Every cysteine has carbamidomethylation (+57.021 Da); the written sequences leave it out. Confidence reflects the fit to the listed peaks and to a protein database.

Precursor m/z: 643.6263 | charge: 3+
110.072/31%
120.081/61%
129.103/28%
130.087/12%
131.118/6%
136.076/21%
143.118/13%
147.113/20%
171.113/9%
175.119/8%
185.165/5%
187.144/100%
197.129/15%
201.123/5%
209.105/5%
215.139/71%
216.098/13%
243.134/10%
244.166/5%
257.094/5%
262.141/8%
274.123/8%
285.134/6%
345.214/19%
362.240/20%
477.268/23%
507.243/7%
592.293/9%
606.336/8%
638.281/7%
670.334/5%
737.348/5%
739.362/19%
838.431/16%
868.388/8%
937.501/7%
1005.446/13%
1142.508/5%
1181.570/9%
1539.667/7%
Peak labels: 110.072: imm H, 120.081: imm F, 129.103: y1-H2O, 130.087: y1-NH3, 136.076: imm Y, 147.113: y1, 215.139: a2, 243.134: b2, 262.141: y2, 285.134: int FH, 507.243: y5, 638.281: y6, 737.348: y7, 868.388: y8, 1005.446: y9, 1142.508: y10, 1539.667: y13
Peptide: ELFSYFHHMVMGSTDK, 99%
Calculated monoisotopic mass: 1927.8597 Da
Precursor mass error: -1.4 ppm
Bonds covered: 10 of 15
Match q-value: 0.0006
Protein match: Probable pseudouridine-5'-phosphatase (LOC118262816, A0A2H1VEM3)
Species: Spodoptera frugiperda
Measured neutral mass: 1927.857 Da
Residues whose order the peaks leave open: E1-L2, S4-F6, G12-T14

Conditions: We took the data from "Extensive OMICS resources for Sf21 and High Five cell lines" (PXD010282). Species in the dataset: Spodoptera frugiperda and Trichoplusia ni. Sample conditions: strain: Sf21; material: cells; extract: tryptic peptides, high pH reversed-phase prefractionated; method: MaxQuant Andromeda peak list, HCD FTMS. The digestion used trypsin. Note that fragments of known charge are reported as if singly charged.